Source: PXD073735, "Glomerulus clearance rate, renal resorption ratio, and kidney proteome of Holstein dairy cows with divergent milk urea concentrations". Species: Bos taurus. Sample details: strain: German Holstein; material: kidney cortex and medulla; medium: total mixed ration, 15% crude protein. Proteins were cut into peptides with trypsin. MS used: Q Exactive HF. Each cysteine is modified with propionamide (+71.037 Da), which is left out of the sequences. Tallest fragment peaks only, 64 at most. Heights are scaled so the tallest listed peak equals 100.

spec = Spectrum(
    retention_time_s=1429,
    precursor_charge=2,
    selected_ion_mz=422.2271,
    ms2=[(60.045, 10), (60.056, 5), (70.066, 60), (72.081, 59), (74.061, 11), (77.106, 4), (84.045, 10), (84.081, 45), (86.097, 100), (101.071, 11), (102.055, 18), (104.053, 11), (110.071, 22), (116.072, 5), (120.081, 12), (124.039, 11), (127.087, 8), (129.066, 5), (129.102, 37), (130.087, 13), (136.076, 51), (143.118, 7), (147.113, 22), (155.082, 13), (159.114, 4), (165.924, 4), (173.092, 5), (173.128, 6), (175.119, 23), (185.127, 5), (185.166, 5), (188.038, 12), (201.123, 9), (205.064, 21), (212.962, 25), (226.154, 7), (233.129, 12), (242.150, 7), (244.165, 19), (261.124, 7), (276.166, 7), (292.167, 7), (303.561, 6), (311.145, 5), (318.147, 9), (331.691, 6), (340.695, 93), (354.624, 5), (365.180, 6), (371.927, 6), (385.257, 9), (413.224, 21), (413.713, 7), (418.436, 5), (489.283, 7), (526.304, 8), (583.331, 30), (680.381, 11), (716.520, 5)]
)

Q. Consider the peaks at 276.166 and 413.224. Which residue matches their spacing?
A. With a residue mass of 137.059, histidine (H) matches the gap of 137.058.

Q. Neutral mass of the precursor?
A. Using (m/z − 1.00728) × 2, the mass is 842.440 Da.

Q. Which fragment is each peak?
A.
175.119  y1
276.166  y2
413.224  y3
526.304  y4
583.331  y5
292.167  y5++
680.381  y6
340.695  y6++
261.124  b2
318.147  b3
331.691  y6-H2O++
233.129  a2
413.713  precursor-NH3++
127.087  PG-CO internal
155.082  PG internal
70.066  P immonium
74.061  T immonium
86.097  L/I immonium
110.071  H immonium
136.076  Y immonium

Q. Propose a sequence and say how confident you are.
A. YPGIHTR - high, 99%